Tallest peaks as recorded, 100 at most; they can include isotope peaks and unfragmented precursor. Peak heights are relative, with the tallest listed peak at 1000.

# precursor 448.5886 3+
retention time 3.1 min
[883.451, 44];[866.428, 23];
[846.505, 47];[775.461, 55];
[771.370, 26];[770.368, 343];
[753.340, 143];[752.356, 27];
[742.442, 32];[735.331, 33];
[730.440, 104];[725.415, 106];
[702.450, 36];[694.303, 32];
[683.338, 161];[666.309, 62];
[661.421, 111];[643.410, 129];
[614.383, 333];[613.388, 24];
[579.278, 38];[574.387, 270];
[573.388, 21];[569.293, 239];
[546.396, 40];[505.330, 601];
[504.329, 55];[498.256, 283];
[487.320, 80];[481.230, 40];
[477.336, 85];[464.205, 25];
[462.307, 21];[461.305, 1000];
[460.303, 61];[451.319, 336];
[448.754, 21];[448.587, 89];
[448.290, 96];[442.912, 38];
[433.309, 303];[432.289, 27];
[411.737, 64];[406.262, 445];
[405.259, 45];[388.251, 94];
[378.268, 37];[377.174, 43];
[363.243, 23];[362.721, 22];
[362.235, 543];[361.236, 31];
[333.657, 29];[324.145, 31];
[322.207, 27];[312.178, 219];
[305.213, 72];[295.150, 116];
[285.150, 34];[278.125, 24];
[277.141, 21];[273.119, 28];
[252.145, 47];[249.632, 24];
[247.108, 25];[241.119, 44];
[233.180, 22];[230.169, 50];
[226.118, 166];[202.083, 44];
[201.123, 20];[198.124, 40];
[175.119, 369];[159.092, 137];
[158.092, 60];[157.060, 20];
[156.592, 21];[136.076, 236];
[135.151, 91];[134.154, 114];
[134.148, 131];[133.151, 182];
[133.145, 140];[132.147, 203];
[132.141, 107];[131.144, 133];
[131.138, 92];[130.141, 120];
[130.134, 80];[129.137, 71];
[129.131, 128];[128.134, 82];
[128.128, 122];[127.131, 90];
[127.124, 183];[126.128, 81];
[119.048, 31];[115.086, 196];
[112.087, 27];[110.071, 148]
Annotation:
175.119 → y1
312.178 → y2
156.592 → y2 2+
498.256 → y3
249.632 → y3 2+
569.293 → y4
285.150 → y4 2+
683.338 → y5
770.368 → y6
883.451 → y7
362.235 → b1
461.305 → b2
574.387 → b3
661.421 → b4
775.461 → b5
846.505 → b6
158.092 → y1-NH3
295.150 → y2-NH3
481.230 → y3-NH3
241.119 → y3-NH3 2+
666.309 → y5-NH3
333.657 → y5-NH3 2+
752.356 → y6-H2O
753.340 → y6-NH3
377.174 → y6-NH3 2+
866.428 → y7-NH3
643.410 → b4-H2O
433.309 → a2
546.396 → a3
442.912 → precursor-NH3 3+
448.587 → precursor 3+
201.123 → LS internal
202.083 → SN internal
273.119 → SNA internal
324.145 → WH internal
110.071 → imm(H)
112.087 → imm(R-NH3)
159.092 → imm(W)
305.213 → cleaved tag
126.128 → reporter ion
127.124 → reporter ion
127.131 → reporter ion
128.128 → reporter ion
128.134 → reporter ion
129.131 → reporter ion
129.137 → reporter ion
130.134 → reporter ion
130.141 → reporter ion
131.138 → reporter ion
131.144 → reporter ion
132.141 → reporter ion
132.147 → reporter ion
133.145 → reporter ion
133.151 → reporter ion
134.148 → reporter ion
134.154 → reporter ion
135.151 → reporter ion
462.307 → b2 13C
771.370 → y6 13C
First choice: [TMTpro]-GVLSNAWHR
Probability correct: 99%
Chemical formula: C54[13C]7H95N17[15N]2O15
Calculated monoisotopic mass: 1342.7431 Da
Bond coverage: 8 of 8
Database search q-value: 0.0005
Protein match: Sulfite oxidase, mitochondrial (SUOX, P51687)
Protein positions: 530-538

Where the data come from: Organism(s): Homo sapiens. Protease used: trypsin. The fragmentation method was HCD, and the measurements were made on Orbitrap Astral.